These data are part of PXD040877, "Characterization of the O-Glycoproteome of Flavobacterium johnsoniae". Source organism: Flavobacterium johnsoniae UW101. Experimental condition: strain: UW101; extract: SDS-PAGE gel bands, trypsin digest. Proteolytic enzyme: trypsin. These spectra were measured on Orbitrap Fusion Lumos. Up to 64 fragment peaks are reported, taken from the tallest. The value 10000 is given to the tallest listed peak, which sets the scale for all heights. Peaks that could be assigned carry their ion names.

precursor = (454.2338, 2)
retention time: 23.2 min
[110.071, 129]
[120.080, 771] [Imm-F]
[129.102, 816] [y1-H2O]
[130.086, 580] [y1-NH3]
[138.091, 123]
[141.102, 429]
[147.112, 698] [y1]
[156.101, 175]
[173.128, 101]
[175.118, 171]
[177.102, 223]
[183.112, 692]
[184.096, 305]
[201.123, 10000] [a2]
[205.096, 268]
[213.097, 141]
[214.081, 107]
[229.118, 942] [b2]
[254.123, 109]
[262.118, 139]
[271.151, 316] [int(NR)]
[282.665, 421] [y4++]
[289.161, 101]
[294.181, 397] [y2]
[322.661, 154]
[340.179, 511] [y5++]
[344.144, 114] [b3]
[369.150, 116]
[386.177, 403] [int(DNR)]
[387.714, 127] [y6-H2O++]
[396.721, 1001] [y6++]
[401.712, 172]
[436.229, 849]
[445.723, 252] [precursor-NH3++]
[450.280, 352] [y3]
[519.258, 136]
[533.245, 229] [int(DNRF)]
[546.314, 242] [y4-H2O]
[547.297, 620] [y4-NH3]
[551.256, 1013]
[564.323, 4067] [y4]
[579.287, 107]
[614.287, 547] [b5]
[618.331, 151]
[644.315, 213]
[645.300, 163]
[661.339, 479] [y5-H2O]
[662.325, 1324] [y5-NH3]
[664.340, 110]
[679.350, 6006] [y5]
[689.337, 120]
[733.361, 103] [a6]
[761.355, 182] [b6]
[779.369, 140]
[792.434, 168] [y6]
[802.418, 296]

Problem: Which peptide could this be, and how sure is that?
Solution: DLDNRFK (0.99)

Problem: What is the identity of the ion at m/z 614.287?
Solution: At m/z 614.287: b5, corresponding to the first 5 residues (DLDNR), charge 1+.

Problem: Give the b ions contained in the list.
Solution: b2, b3, b5 and b6.

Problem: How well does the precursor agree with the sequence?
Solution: Calculated m/z: 454.2352; error: -3.2 ppm.

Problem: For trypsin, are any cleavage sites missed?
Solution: It contains 1, located after R5.